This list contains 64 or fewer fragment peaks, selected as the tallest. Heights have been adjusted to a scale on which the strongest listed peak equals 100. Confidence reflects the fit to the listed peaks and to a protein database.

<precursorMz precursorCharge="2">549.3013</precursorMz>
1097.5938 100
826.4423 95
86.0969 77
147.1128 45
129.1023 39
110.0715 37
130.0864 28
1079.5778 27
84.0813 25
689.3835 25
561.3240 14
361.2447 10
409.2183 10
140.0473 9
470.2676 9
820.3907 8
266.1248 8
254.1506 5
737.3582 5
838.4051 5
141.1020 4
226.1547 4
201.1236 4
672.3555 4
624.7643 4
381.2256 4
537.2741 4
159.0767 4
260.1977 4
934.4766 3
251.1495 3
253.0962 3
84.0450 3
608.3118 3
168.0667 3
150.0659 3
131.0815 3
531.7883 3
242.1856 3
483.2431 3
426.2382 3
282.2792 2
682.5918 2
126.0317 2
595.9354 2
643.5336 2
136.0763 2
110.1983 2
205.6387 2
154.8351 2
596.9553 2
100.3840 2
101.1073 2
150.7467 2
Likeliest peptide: GTIHQAETLK - 99%
Theoretical neutral mass: 1096.5877 Da; Share of listed intensity explained: 85%; Protein match: Bifunctional lysine-specific demethylase and histidyl-hydroxylase (NEMVEDRAFT_v1g230798, A7SRW5); Location: 244-253; Species: Nematostella vectensis; Precursor neutral mass: 1096.588 Da
Annotated peaks: 147.1128 [y1] | 260.1977 [y2] | 361.2447 [y3] | 561.3240 [y5] | 689.3835 [y6] | 826.4423 [y7] | 470.2676 [y8(2+)] | 159.0767 [b2] | 409.2183 [b4] | 537.2741 [b5] | 608.3118 [b6] | 737.3582 [b7] | 838.4051 [b8] | 129.1023 [y1-18] | 130.0864 [y1-17] | 242.1856 [y2-18] | 672.3555 [y6-17] | 254.1506 [b3-18] | 820.3907 [b8-18] | 131.0815 [a2] | 381.2256 [a4] | 1097.5938 [precursor] | 251.1495 [internal-IH] | 266.1248 [internal-HQ] | 84.0450 [E-18 immonium] | 84.0813 [K-17 immonium] | 86.0969 [L/I immonium] | 101.1073 [K immonium] | 110.0715 [H immonium]

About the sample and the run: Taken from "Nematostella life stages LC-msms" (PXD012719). Sample species: Nematostella vectensis. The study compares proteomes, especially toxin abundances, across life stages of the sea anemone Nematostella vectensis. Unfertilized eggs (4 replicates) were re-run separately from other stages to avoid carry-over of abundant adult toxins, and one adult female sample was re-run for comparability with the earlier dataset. Peptides were generated by digestion with trypsin. What were the spectra measured on? Q Exactive. Fragment peaks have been charge-reduced to 1+ wherever their charge could be determined.